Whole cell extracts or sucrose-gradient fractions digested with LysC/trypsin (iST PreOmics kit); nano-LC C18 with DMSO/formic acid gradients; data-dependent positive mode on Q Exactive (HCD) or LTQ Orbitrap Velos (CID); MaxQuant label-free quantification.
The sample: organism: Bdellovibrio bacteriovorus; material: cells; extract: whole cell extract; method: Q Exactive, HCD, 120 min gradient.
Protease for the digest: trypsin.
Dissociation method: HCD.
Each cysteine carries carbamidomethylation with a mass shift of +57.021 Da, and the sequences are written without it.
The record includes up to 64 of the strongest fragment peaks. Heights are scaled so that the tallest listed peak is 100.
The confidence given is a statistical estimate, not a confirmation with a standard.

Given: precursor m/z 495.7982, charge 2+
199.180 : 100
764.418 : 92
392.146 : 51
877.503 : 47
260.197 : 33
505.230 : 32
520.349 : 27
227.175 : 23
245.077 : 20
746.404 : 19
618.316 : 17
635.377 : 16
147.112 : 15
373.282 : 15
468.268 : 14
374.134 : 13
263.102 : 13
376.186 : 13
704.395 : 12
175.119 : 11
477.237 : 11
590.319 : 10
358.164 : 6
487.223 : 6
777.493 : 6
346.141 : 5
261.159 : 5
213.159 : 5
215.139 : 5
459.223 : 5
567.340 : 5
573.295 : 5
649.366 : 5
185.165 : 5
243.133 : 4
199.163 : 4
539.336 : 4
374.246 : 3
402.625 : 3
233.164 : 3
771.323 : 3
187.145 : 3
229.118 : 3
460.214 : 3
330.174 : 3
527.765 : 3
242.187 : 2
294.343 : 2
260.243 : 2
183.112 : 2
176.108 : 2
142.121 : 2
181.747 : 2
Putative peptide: IIEDFLLK
Reliability: 99%
Formula: C48H79N9O13; Error: +2.1 ppm; Explained intensity: 82%; Protein: Acriflavin resistance protein (B9G79_14055, A0A1Z3NAZ1); Protein positions: 583-590; Observed mass: 989.582 Da
Interpreted peaks: y1 147.112 | y2 260.197 | y3 373.282 | y4 520.349 | y5 635.377 | y6 764.418 | y7 877.503 | b2 227.175 | b5 618.316 | y2-18 242.187 | y6-18 746.404 | a2 199.180 | a5 590.319 | int IE-28 215.139 | int FL-28 233.164 | int IE 243.133 | int ED 245.077 | int FL 261.159 | int DF 263.102 | int IED 358.164 | int EDF-18 374.134 | int FLL 374.246 | int DFL 376.186 | int EDF 392.146 | int IEDF 505.230